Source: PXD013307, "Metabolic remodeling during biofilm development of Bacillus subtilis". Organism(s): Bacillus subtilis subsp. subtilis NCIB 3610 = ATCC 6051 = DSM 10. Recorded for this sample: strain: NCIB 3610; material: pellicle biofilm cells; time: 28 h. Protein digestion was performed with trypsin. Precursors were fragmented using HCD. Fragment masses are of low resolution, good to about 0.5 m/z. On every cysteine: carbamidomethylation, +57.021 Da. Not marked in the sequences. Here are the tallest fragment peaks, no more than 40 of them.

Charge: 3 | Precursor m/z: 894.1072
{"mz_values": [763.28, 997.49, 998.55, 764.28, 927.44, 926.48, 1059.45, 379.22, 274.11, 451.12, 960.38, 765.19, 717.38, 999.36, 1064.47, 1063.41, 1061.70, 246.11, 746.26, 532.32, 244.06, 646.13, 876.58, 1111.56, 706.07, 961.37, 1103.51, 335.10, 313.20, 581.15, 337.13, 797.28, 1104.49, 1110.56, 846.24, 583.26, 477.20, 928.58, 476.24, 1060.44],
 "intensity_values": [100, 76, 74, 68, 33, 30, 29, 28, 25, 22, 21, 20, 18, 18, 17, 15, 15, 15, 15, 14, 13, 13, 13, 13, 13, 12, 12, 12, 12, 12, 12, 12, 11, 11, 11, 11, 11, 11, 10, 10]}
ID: IQHPVAAENVFGM[Oxidation]CIAYPNTYIR
Estimated probability: 99%
Mods: oxidation on M13; Theoretical neutral mass: 2679.2938 Da; Precursor mass error: +2.2 ppm; Protein match: Uncharacterized protein YfmG (yfmG, O34722); Position in protein: 52-74; Protein's organism: Bacillus subtilis; Order taken from the database: I1-H3, V5-A6, F11-M13, P18-T20, Y21-R23
Annotated peaks: {"763.28": "y6", "997.49": "y8", "926.48": "y7", "1059.45": "b10", "379.22": "b3", "451.12": "y3", "960.38": "b9", "717.38": "b7", "746.26": "y6-NH3", "646.13": "b6", "706.07": "b13++", "961.37": "b9 13C", "1103.51": "y19++", "1110.56": "y9", "846.24": "b8", "476.24": "b4", "1060.44": "b10 13C"}